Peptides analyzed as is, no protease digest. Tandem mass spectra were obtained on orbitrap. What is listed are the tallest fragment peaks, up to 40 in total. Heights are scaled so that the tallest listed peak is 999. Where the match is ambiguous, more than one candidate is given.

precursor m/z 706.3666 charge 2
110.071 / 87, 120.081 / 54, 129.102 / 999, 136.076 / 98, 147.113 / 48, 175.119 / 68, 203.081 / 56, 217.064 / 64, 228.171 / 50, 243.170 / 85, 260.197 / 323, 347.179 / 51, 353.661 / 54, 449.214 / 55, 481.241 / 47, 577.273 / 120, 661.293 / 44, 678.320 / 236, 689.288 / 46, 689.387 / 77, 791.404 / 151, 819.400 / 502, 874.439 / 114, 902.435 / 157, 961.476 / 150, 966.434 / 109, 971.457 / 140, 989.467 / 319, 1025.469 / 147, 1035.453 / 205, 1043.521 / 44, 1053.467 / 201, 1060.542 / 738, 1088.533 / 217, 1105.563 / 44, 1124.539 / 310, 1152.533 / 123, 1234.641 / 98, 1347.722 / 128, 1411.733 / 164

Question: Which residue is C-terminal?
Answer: The residue is leucine or isoleucine (L/I).

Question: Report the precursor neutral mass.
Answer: Multiplying (m/z − 1.00728) by 2 gives a neutral mass of 1410.719 Da.

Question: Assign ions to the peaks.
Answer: y2+ 260.197, b3+ 449.214, b4+ 577.273, b5++ 353.661, b6+ 819.400, b7+ 966.434, b8+ 1053.467, b9+ 1152.533, y2-NH3+ 243.170, y6-NH3+ 689.387, b5-NH3+ 689.288, b7-CH4SO+ 902.435, b8-CH4SO+ 989.467, b8-H2O+ 1035.453, b9-CH4SO+ 1088.533, a6+ 791.404, a8+ 1025.469, a9+ 1124.539, parent+ 1411.733, imm(Y) 136.076

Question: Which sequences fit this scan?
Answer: REYQELM(ox)SVKL
Match confidence: very high, 99%
Next best: none close

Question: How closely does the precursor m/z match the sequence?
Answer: Calc. m/z 706.3661, error +0.7 ppm.

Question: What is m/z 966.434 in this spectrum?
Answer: At m/z 966.434: b7+, corresponding to the first 7 residues (REYQELM), charge 1+.

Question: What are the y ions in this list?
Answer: y2.